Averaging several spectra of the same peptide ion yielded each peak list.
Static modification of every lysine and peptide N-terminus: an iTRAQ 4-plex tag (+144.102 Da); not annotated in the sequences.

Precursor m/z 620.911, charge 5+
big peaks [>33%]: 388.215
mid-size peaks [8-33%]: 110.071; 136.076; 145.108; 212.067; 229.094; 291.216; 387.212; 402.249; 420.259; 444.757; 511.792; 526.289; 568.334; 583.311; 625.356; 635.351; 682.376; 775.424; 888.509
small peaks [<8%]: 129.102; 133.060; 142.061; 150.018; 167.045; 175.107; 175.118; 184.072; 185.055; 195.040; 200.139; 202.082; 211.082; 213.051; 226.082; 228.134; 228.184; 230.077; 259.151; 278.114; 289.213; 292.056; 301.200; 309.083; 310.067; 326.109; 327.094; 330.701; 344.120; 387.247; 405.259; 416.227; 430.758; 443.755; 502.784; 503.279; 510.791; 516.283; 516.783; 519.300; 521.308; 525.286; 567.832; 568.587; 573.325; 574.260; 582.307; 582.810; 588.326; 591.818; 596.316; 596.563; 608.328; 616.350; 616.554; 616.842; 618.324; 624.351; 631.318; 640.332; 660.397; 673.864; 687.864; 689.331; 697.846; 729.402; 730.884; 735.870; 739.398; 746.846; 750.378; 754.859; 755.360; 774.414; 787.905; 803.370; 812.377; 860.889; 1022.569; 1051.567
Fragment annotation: {"y_1 +K": 291.22, "y_2 +E": 420.26, "y_3 +T": 521.31, "y_4 +N": 635.35, "y_5 +D": 750.38, "y_6 +K": 1022.57, "y_6++": 511.79, "y_7++ +I": 568.33, "y_8++ +N": 625.36, "y_9++ +N": 682.38, "y_10++ +N": 739.40, "b_1 +N": 259.15, "b_3 +KE": 660.40, "b_3++": 330.70, "b_4 +D": 775.42, "b_4++": 388.22, "b_5 +I": 888.51, "b_5++": 444.76, "b_6 +Y": 1051.57, "b_6++": 526.29, "b_7++ +N": 583.31, "b_8++ +N": 640.33, "b_9++ +D": 697.85, "b_10++ +D": 755.36, "b_11++ +N": 812.38, "y_2-H2O": 402.25, "y_4-NH3": 618.32, "y_6-H2O++": 502.78, "y_8-H2O++": 616.35, "y_8-NH3++": 616.84, "y_9-NH3++": 673.86, "y_10-NH3++": 730.88, "y_11-NH3++": 787.91, "b_9-NH3++": 689.33, "b_10-NH3++": 746.85, "b_11-H2O++": 803.37, "b_12-NH3++": 860.89, "internal NI-CO": 200.14, "internal ND-CO": 202.08, "internal NI": 228.13, "internal NN": 229.09, "internal ND": 230.08, "internal YN": 278.11, "internal NND": 344.12, "immonium Y": 136.08, "tag ion": 145.11, "y_6-H2O++ iso1": 503.28}
Shortlist:
1. NKEDIYNNDDNNNNIKDNTEK [99%]
PTMs: only the fixed ones

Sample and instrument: The origin of the sample is Plasmodium falciparum. The spectra were recorded with HCD fragmentation.